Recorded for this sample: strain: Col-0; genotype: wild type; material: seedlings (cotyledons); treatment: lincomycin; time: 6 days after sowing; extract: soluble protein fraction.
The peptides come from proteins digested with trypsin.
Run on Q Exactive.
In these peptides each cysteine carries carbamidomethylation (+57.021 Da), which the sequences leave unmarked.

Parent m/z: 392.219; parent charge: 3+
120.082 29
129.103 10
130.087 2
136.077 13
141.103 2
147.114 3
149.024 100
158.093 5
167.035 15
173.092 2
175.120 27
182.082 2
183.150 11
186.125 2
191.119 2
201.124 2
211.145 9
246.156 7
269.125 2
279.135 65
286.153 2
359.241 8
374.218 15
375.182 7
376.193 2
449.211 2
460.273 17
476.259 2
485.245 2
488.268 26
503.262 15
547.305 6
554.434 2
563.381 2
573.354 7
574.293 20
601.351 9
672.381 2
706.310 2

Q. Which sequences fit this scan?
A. RMSLLAEAQR (99%)

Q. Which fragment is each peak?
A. 279.135 is y5-NH3^2+, 175.120 is y1, 488.268 is b4, 574.293 is y5, 460.273 is a4, 503.262 is y4, 374.218 is y3, 601.351 is b5, 573.354 is a5, 375.182 is b3, 158.093 is y1-NH3, 286.153 is y2-NH3, 201.124 is internal SL, 672.381 is b6, 485.245 is y4-H2O